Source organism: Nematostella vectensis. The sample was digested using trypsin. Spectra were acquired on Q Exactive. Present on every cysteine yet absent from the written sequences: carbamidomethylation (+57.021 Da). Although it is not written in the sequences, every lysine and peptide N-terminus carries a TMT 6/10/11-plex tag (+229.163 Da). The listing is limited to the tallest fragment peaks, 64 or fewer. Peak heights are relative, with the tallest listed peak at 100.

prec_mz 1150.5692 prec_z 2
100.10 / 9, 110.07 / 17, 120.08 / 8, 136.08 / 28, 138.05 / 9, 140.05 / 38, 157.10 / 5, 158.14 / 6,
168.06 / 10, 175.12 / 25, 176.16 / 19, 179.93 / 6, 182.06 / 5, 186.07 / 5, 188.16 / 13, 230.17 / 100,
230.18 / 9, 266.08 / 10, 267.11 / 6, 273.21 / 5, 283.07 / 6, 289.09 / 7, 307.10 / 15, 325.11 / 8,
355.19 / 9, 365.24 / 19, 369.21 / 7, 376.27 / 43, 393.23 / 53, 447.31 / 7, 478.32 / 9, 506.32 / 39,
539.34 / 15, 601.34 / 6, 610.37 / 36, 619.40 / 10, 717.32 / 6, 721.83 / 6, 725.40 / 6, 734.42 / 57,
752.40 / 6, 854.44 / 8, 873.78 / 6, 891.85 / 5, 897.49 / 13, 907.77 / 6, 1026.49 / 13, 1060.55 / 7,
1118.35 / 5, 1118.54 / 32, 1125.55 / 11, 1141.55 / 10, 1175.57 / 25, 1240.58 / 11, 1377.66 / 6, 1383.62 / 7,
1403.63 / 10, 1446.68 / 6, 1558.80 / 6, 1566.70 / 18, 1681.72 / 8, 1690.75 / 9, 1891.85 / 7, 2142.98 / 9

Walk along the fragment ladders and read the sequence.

Given a precursor m/z of 1150.5692 and a charge of 2+, the neutral mass equals 2299.124 Da.

y-ion series, C-terminus onward, starting at 19.018 (water plus a proton):
y1 376.27: +357.25 = K(+229.16)
y2 539.34: +163.07 = Y
y3 610.37: +71.03 = A
y4 725.40: +115.03 = D
y5 854.44: +129.04 = E
y7 1026.49: +172.05 = a gap, perhaps D + G
y8 1125.55: +99.06 = V
y9 1240.58: +115.03 = D
y10 1403.63: +163.05 = Y
y11 1566.70: +163.07 = Y
y12 1681.72: +115.02 = D
Subtract the last y ion from the whole peptide (MH+): 618.41 = a gap that this step does not resolve

b series read N-terminus first; origin at a proton (1.007):
b1 393.23: +392.22 = Y with the terminal +229.16
b2 506.32: +113.09 = L/I
b3 619.40: +113.08 = L/I
b4 734.42: +115.02 = D
b5 897.49: +163.07 = Y
b6 1060.55: +163.06 = Y
b7 1175.57: +115.02 = D
b? 1446.68: +271.11 = a gap, perhaps D + R
b? 1690.75: +244.07 = a gap, perhaps D + E, or M(+15.99) + P
From the last b ion up to MH+ less water: 591.37 = a gap that this step does not resolve

So far the sequence reads YLLDYYDV[172.05]EDAYK, with masses in place of the unread parts. L = Leu or Ile.

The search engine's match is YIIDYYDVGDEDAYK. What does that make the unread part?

Gap 172.05 -> GD (172.048)
Calculated mass 2299.130 Da; observed 2299.124 Da.

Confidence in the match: confident
Identified fragments: imm Y = 136.08; internal VG = 157.10; intact tag = 230.17; a1 = 365.24; y1 = 376.27; b1 = 393.23; a2 = 478.32; b2 = 506.32; y2 = 539.34; y3 = 610.37; b3 = 619.40; y4 = 725.40; b4 = 734.42; y5 = 854.44; b5 = 897.49; y7 = 1026.49; b6 = 1060.55; y8 = 1125.55; p-H2O++ = 1141.55; b7 = 1175.57; y9 = 1240.58; y10 = 1403.63; b10 = 1446.68; y11 = 1566.70; y12 = 1681.72; b12 = 1690.75